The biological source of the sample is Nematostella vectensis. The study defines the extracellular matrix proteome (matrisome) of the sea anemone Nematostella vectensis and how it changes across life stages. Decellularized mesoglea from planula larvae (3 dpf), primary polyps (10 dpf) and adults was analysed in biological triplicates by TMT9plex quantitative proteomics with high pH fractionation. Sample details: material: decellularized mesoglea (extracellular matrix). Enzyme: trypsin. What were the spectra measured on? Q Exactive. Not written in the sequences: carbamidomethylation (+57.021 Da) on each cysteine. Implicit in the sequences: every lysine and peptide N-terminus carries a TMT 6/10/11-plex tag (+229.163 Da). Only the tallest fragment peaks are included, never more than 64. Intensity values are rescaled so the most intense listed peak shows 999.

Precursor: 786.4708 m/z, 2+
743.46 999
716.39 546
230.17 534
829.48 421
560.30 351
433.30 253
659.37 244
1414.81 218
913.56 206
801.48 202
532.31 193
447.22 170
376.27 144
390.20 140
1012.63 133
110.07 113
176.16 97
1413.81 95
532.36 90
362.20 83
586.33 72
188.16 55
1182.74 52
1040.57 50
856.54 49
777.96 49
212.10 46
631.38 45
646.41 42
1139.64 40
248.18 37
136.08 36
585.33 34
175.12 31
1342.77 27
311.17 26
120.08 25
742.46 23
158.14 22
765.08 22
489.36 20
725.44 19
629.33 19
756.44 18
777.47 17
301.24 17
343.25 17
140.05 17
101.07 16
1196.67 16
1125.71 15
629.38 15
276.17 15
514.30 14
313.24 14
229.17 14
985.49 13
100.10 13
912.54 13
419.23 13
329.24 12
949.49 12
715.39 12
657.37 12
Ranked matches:
1. CGIVGIPNVGK (prob. 0.99)
Modified residues: only the fixed ones; Formula: C64[13C]8H124N16[15N]2O18S; Calculated mass: 1570.9271 Da; Cleavages seen: 10 of 10; Stretches of unproven order: none
Labelled peaks:
743.46 999 "y5"
716.39 546 "b5"
230.17 534 "cleaved tag"
829.48 421 "b6"
560.30 351 "b3"
433.30 253 "y2"
659.37 244 "b4"
1414.81 218 "none"
913.56 206 "y7"
801.48 202 "a6"
532.31 193 "a3"
447.22 170 "b2"
376.27 144 "y1"
390.20 140 "b1"
1012.63 133 "y8"
110.07 113 "none"
176.16 97 "none"
1413.81 95 "none"
532.36 90 "y3"
362.20 83 "a1"
586.33 72 "none"
188.16 55 "none"
1182.74 52 "y10"
1040.57 50 "b8"
856.54 49 "y6"
777.96 49 "prec-NH3²⁺"
212.10 46 "PN internal"
631.38 45 "a4"
646.41 42 "y4"
1139.64 40 "b9"
248.18 37 "none"
136.08 36 "none"
585.33 34 "none"
175.12 31 "none"
1342.77 27 "none"
311.17 26 "PNV internal"
120.08 25 "none"
742.46 23 "none"
158.14 22 "none"
765.08 22 "none"
489.36 20 "none"
725.44 19 "none"
629.33 19 "none"
756.44 18 "none"
777.47 17 "prec-H2O²⁺"
301.24 17 "none"
343.25 17 "none"
140.05 17 "none"
101.07 16 "none"
1196.67 16 "b10"
1125.71 15 "y9"
629.38 15 "y4-NH3"
276.17 15 "none"
514.30 14 "none"
313.24 14 "none"
229.17 14 "none"
985.49 13 "none"
100.10 13 "none"
912.54 13 "none"
419.23 13 "a2"
329.24 12 "none"
949.49 12 "none"
715.39 12 "none"
657.37 12 "none"